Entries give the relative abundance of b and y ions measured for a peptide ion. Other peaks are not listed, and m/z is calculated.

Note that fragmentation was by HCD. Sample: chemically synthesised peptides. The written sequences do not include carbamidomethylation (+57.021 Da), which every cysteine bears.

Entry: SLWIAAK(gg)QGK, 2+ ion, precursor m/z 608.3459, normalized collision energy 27
147.113(50)[y1]  201.123(120)[b2]  204.134(50)[y2]  332.193(70)[y3]  387.203(420)[b3]  415.248(20)[y7++]  500.287(120)[b4]  508.288(340)[y8++]  571.324(50)[b5]  574.331(150)[y4]
642.361(20)[b6]  645.368(330)[y5]  716.405(1000)[y6]  829.489(540)[y7]  884.499(10)[b7]  1012.557(10)[b8]  1015.568(250)[y8]

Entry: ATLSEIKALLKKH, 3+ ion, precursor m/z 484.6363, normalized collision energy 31
156.077(900)[y1]  173.092(340)[b2]  263.179(10)[y4++]  284.172(100)[y2]  319.721(20)[y5++]  355.240(20)[y6++]  412.267(70)[y3]  419.287(70)[y7++]  464.279(60)[b9++]  475.829(140)[y8++]
525.351(80)[y4]  540.350(130)[y9++]  583.866(1000)[y10++]  584.869(140)[b11++]  638.435(60)[y5]  640.408(980)[y11++]  648.916(30)[b12++]  690.932(250)[y12++]  709.472(130)[y6]  743.430(10)[b7]
814.467(20)[b8]  837.567(80)[y7]  950.651(20)[y8]  1166.726(10)[y10]

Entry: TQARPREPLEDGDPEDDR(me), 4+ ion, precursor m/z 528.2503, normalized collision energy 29
189.135(60)[y1]  230.114(30)[b2]  304.162(110)[y2]  323.146(620)[y5++]  380.659(10)[y6++]  393.547(10)[b10+++]  419.188(200)[y3]  431.890(30)[b11+++]  450.897(20)[b12+++]  457.252(10)[b4]
468.754(10)[b8++]  489.239(20)[b13+++]  525.296(90)[b9++]  531.205(20)[y9++]  548.231(170)[y4]  589.817(130)[b10++]  645.284(270)[y5]  647.331(180)[b11++]  675.842(240)[b12++]  733.355(1000)[b13++]
781.882(20)[b14++]

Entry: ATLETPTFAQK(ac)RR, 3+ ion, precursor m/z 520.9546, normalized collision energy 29
173.092(110)[b2]  175.119(30)[y1]  415.219(10)[b4]  474.772(20)[y7++]  523.299(410)[y8++]  573.823(650)[y9++]  638.344(990)[y10++]  694.886(1000)[y11++]  745.410(80)[y12++]

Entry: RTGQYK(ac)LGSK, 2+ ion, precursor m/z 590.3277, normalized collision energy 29
147.113(610)[y1]  234.145(580)[y2]  291.166(1000)[y3]  315.178(20)[b3]  388.706(410)[b6++]  404.250(560)[y4]  443.236(110)[b4]  445.248(100)[b7++]  473.759(110)[b8++]  517.275(100)[b9++]
574.356(140)[y5]  606.299(300)[b5]  737.419(80)[y6]  776.405(840)[b6]  889.489(800)[b7]  922.499(40)[y8]  946.510(710)[b8]  1023.547(130)[y9]  1033.542(640)[b9]